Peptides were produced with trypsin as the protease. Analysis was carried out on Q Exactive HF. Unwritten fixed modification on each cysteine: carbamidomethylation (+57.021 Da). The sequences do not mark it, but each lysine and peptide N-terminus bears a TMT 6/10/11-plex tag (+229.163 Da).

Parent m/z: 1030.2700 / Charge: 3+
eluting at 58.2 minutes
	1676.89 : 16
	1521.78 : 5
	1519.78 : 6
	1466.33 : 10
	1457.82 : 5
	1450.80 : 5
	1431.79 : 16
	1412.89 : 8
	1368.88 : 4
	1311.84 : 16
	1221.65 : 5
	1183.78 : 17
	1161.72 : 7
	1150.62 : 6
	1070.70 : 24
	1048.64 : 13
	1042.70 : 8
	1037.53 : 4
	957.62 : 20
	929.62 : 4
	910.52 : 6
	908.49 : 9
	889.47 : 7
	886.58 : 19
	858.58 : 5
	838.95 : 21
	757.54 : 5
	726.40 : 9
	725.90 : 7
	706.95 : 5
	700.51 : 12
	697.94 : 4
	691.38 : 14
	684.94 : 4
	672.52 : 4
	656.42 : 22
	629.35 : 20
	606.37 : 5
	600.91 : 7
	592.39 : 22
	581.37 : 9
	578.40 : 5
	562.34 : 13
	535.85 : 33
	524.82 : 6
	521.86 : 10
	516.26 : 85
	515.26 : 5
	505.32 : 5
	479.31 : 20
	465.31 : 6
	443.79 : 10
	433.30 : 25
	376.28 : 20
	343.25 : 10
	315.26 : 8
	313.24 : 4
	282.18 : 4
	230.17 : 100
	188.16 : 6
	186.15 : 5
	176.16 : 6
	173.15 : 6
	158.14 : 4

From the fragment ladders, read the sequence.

The precursor ion at m/z 1030.2700 carries charge 3+, so its neutral mass is 3087.788 Da.

y ions: C-terminus first, starting mass water plus a proton (19.018):
y1 376.28: +357.26 = K(+229.16)
y2 433.30: +57.02 = G
y3 562.34: +129.04 = E
y4 691.38: +129.04 = E
y5 1048.64: +357.26 = K(+229.16)
y6 1161.72: +113.08 = L/I
y8 1450.80: +289.08 = a gap (could be C(+57.02) + E, in either order)
y10 1676.89: +226.09 = a gap (could be E + P, in either order)
Difference between MH+ and the last y ion: 1411.91 = an unresolved gap

Starting from a proton (1.007), the b series reads from the N-terminus:
b1 343.25: +342.24 = L/I with the terminal +229.16
b2 700.51: +357.26 = K(+229.16)
b3 757.54: +57.03 = G
b4 886.58: +129.04 = E
b5 957.62: +71.04 = A
b6 1070.70: +113.08 = L/I
b7 1183.78: +113.08 = L/I
b8 1311.84: +128.06 = Q
b9 1412.89: +101.05 = T

Together the steps give LKGEALLQT{226.09}{289.08}LKEEGK, with each open stretch written as its mass. L = Leu or Ile.

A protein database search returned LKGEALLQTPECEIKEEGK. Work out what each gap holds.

Gap 226.09 -> PE (226.095)
Gap 289.08 -> C[Carbamidomethyl]E (289.073)
Peptide mass: 3087.766 Da (calculated).

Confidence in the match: 0.99
Assignments: 230.17 is intact tag, 315.26 is a1, 343.25 is b1, 376.28 is y1, 433.30 is y2, 443.79 is b4(2+), 479.31 is b5(2+), 524.82 is y5(2+), 535.85 is b6(2+), 562.34 is y3, 581.37 is y6(2+), 592.39 is b7(2+), 656.42 is b8(2+), 672.52 is a2, 691.38 is y4, 697.94 is b9-H2O(2+), 700.51 is b2, 706.95 is b9(2+), 725.90 is y8(2+), 726.40 is y8(2+) M+1, 757.54 is b3, 838.95 is y10(2+), 858.58 is a4, 886.58 is b4, 889.47 is y11(2+), 929.62 is a5, 957.62 is b5, 1042.70 is a6, 1048.64 is y5, 1070.70 is b6, 1161.72 is y6, 1183.78 is b7, 1311.84 is b8, 1412.89 is b9, 1450.80 is y8, 1676.89 is y10